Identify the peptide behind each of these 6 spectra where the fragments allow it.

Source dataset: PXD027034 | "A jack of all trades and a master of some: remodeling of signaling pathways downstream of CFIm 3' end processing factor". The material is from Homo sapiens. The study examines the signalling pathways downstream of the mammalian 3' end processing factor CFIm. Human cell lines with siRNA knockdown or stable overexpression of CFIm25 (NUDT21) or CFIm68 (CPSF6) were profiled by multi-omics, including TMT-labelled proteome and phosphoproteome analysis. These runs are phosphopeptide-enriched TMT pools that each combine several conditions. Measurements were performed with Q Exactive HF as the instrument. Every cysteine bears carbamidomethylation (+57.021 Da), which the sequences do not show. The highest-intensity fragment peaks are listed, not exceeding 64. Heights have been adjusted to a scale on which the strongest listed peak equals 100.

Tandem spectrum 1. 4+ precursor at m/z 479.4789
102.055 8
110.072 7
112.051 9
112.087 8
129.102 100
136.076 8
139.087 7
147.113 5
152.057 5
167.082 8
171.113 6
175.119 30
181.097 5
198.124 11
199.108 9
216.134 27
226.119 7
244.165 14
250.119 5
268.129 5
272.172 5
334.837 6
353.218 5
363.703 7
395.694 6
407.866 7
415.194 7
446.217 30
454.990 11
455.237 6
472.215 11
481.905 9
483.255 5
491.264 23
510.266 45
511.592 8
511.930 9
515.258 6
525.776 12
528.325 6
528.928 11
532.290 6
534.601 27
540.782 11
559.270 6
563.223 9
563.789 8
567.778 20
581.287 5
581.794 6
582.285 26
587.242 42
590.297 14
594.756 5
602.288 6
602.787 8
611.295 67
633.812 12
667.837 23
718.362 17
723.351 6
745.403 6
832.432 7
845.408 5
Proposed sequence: SKS(ph)PTISDKTSQERDR
Estimated probability: 90%
Next best: S(ph)KSPTISDKTSQERDR (prob. 5%)
These differ only in where the modification sits.
Formula: C73H128N25O33P | Source protein: Zinc finger protein 609 (ZNF609, O15014) | Measured neutral mass: 1913.886 Da
Peak assignments (top candidate):
| m/z | ion |
|---|---|
| 611.30 | y10++ |
| 510.27 | y8++ |
| 446.22 | y7++ |
| 175.12 | y1+ |
| 216.13 | b2+ |
| 667.84 | y11++ |
| 567.78 | y9++ |
| 718.36 | y12++ |
| 198.12 | b2-H2O+ |
| 511.93 | y13+++ isotope |
| 563.22 | b5-H2O+ |
| 199.11 | b2-NH3+ |
| 602.79 | y10-NH3++ |
| 511.59 | y13+++ |
| 112.09 | immonium R-NH3 |
| 102.06 | immonium E |
| 407.87 | y10+++ |
| 395.69 | y6++ |
| 559.27 | y9-NH3++ |
| 602.29 | y10-H2O++ |
| 483.26 | b5-H3PO4+ |

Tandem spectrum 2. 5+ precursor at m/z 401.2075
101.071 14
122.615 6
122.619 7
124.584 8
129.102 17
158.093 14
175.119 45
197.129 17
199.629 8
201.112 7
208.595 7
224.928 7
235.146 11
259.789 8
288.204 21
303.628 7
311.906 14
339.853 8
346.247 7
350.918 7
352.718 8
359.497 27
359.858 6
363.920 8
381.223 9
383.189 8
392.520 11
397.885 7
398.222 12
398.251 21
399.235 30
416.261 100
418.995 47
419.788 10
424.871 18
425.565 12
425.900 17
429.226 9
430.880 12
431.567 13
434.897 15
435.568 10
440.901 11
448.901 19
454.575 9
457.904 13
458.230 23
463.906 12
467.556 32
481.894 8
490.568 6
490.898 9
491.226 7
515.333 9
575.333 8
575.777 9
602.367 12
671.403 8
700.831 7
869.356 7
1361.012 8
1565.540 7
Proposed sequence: RRSTS(ph)HDRVPQSVQIR
Estimated probability: 40%
Next best: RRS(ph)TSHDRVPQSVQIR (prob. 30%); RRST(ph)SHDRVPQSVQIR (prob. 30%)
These differ only in where the modification sits.
Source protein: Rho GTPase-activating protein 21 (ARHGAP21, Q5T5U3) | Measured neutral mass: 2001.001 Da
Peak assignments (top candidate):
| m/z | ion |
|---|---|
| 416.26 | y3+ |
| 175.12 | y1+ |
| 467.56 | b11+++ |
| 399.24 | y3-NH3+ |
| 359.50 | b8+++ |
| 288.20 | y2+ |
| 398.25 | y3-H2O+ |
| 424.87 | b10+++ |
| 101.07 | immonium Q |
| 158.09 | y1-NH3+ |
| 602.37 | y5+ |
| 392.52 | b9+++ |
| 515.33 | y4+ |
| 700.83 | b11++ |

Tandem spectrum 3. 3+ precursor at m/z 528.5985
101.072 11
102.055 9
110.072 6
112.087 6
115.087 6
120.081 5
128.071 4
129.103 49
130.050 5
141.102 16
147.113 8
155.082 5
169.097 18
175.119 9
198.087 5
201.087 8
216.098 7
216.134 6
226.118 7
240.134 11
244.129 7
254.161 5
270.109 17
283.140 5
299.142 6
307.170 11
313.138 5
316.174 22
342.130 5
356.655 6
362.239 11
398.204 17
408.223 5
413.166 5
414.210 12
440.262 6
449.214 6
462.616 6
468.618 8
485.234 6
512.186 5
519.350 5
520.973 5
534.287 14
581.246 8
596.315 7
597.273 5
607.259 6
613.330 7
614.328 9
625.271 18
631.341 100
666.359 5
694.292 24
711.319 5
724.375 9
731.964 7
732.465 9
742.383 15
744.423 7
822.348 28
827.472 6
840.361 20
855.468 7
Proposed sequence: RSS(ph)TLSQLPGDKSK
Estimated probability: 45%
Next best: RS(ph)STLSQLPGDKSK (prob. 40%); RSST(ph)LSQLPGDKSK (prob. 15%)
These differ only in where the modification sits.
Source protein: C-Jun-amino-terminal kinase-interacting protein 4 (SPAG9, O60271) | Measured neutral mass: 1582.774 Da
Peak assignments (top candidate):
| m/z | ion |
|---|---|
| 631.34 | y6+ |
| 129.10 | y1-H2O+ |
| 822.35 | b7-H2O+ |
| 694.29 | b6-H2O+ |
| 316.17 | y6++ |
| 840.36 | b7+ |
| 625.27 | b5+ |
| 270.11 | internal-PGD |
| 398.20 | internal-PGDK |
| 742.38 | b7-H3PO4+ |
| 534.29 | y5+ |
| 414.21 | b4-H3PO4+ |
| 307.17 | y6-H2O++ |
| 101.07 | immonium Q |
| 362.24 | y3+ |
| 614.33 | b6-H3PO4+ |
| 147.11 | y1+ |
| 613.33 | y6-H2O+ |
| 244.13 | internal-DK |
| 744.42 | y7+ |
| 855.47 | b8-H3PO4+ |
| 216.10 | internal-SQ |
| 607.26 | b5-H2O+ |
| 485.23 | internal-PGDKS |
| 356.66 | b6++ |
| 216.13 | y2-H2O+ |
| 112.09 | immonium R-NH3 |
| 313.14 | b5++ |
| 155.08 | internal-PG |
| 198.09 | internal-SQ-H2O |
| 512.19 | b4+ |
| 597.27 | a5+ |

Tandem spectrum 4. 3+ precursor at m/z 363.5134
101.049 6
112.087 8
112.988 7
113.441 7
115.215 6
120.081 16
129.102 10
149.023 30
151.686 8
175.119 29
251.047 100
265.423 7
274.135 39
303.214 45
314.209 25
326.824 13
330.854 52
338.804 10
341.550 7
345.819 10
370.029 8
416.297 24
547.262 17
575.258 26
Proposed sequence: no peptide assigned
Measured neutral mass: 1087.518 Da

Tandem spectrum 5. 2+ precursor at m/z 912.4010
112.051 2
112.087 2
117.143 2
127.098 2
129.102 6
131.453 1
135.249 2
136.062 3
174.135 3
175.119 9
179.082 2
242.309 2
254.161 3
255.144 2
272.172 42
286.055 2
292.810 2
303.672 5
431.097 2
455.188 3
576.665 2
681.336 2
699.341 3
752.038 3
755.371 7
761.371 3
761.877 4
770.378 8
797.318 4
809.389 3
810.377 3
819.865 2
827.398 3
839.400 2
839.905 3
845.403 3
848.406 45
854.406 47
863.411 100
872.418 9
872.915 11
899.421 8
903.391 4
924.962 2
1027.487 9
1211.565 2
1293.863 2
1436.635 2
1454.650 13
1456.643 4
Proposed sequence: unassigned
Measured neutral mass: 1822.787 Da

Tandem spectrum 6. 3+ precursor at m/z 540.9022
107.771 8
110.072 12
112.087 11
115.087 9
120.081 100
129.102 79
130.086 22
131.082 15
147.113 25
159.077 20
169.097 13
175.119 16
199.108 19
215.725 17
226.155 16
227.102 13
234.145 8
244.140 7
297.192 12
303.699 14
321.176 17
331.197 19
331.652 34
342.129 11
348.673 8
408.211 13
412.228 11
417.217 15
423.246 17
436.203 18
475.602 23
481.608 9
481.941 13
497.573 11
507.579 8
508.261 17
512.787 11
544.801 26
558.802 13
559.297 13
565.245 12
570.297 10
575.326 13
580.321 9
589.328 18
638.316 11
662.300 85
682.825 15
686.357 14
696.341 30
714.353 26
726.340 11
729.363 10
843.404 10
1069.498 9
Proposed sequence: ASSRVS(ph)GSFPEDSSK
Estimated probability: 45%
Next best: ASSRVSGS(ph)FPEDSSK (prob. 30%); ASS(ph)RVSGSFPEDSSK (prob. 20%)
These differ only in where the modification sits.
Source protein: Syntaxin-7 (STX7, O15400) | Measured neutral mass: 1619.685 Da
Peak assignments (top candidate):
| m/z | ion |
|---|---|
| 120.08 | immonium F |
| 662.30 | y6+ |
| 129.10 | y1-H2O+ |
| 331.65 | y6++ |
| 714.35 | b8-H3PO4+ |
| 147.11 | y1+ |
| 130.09 | y1-NH3+ |
| 159.08 | b2+ |
| 199.11 | internal-PE-CO |
| 436.20 | y4+ |
| 321.18 | y3+ |
| 131.08 | a2+ |
| 682.83 | y13-H3PO4++ |
| 227.10 | internal-PE |
| 565.25 | y5+ |
| 342.13 | internal-PED |
| 726.34 | y14-H3PO4++ |
| 112.09 | immonium R-NH3 |
| 570.30 | b6-H3PO4+ |
| 234.15 | y2+ |
| 244.14 | internal-SR |